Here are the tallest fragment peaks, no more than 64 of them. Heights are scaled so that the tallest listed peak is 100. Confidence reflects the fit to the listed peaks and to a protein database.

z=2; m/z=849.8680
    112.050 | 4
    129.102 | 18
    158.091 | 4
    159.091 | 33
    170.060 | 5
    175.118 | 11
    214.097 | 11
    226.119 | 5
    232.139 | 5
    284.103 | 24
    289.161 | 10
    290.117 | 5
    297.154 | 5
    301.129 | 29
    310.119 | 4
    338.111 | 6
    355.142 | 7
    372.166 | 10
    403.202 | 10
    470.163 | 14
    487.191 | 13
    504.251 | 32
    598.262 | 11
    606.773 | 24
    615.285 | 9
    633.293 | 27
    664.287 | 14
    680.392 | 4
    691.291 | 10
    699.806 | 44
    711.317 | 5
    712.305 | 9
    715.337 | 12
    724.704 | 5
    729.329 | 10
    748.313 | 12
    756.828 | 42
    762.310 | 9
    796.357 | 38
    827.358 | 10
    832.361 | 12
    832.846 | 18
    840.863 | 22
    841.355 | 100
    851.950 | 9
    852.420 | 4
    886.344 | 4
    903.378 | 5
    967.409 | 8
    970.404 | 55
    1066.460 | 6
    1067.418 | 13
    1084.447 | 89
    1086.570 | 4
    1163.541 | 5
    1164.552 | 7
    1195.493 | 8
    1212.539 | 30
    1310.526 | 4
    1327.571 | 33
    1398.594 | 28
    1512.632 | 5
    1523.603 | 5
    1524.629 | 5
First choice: WNADKNC(+71.04)YETNGGR
Assignment confidence: high, 90%
Close rivals: -
PTMs: propionamide on C7
Chemical formula: C70H103N23O25S
Share of listed intensity explained: 82%
Species: Akkermansia muciniphila
Order not shown by the fragments: none
Ions assigned: 158.091 is y1-17, 159.091 is imm. W, 175.118 is y1, 232.139 is y2, 284.103 is b2-17, 289.161 is y3, 301.129 is b2, 355.142 is b3-17, 372.166 is b3, 403.202 is y4, 470.163 is b4-17, 487.191 is b4, 504.251 is y5, 598.262 is b5-17, 606.773 is y10(2+), 615.285 is b5, 633.293 is y6, 664.287 is y11(2+), 691.291 is y12-17(2+), 699.806 is y12(2+), 711.317 is b6-18, 712.305 is b6-17, 729.329 is b6, 748.313 is y13-17(2+), 756.828 is y13(2+), 796.357 is y7, 840.863 is prec-18(2+), 841.355 is prec-17(2+), 886.344 is b7-17, 903.378 is b7, 970.404 is y8, 1067.418 is y9-17, 1084.447 is y9, 1195.493 is b9, 1212.539 is y10, 1327.571 is y11, 1398.594 is y12, 1512.632 is y13, 1524.629 is b13

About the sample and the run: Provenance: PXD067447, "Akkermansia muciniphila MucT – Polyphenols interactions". The sample material stems from Akkermansia muciniphila ATCC BAA-835. Recorded for this sample: strain: MucT (ATCC BAA-835); material: cells; medium: basal medium; treatment: vehicle control; time: 21 h. Protease: trypsin. Fragment spectra were generated by HCD and measured on Orbitrap Exploris 480.